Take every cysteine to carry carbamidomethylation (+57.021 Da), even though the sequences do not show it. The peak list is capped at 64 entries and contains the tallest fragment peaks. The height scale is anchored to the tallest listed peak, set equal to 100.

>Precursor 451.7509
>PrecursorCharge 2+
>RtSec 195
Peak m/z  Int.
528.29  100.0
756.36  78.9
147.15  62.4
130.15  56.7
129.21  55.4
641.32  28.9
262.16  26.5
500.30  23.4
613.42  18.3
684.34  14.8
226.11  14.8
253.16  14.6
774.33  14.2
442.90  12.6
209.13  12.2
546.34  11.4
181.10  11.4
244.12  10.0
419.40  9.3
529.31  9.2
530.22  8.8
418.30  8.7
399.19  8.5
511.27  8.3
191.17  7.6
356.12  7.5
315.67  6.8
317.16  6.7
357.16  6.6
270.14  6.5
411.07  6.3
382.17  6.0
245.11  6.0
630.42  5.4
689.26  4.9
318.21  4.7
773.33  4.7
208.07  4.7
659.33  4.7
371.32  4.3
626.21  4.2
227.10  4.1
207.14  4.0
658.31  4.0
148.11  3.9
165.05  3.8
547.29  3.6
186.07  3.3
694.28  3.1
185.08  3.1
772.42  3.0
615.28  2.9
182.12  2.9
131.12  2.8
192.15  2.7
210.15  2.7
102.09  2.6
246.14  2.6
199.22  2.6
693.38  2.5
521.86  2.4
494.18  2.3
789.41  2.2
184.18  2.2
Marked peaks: y1-H2O at 129.21 | y1 at 147.15 | y2-H2O at 244.12 | b2-NH3 at 253.16 | y2 at 262.16 | b2 at 270.14 | y5^2 at 317.16 | a3 at 371.32 | b3-NH3 at 382.17 | b3 at 399.19 | precursor-H2O^2 at 442.90 | a4 at 500.30 | b4-NH3 at 511.27 | b4 at 528.29 | b4 M+1 at 529.31 | y5-H2O at 615.28 | b5 at 641.32 | b6 at 756.36 | y6-NH3 at 772.42 | y6 at 789.41
Candidates, best first:
1. IREEIDK, probability 0.85
2. ENSSKIPK, probability 0.10
The fragments do not clearly separate these candidates.
PTMs: none
Elemental formula: C38H67N11O14
Theoretical neutral mass: 901.4869 Da
Observed mass: 901.487 Da

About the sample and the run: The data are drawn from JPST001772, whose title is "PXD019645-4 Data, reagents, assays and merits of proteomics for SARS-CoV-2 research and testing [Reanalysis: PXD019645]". enzyme=trypsin. Note that the instrument was Orbitrap Fusion Lumos. The fragment scans are low resolution (about ±0.5 m/z).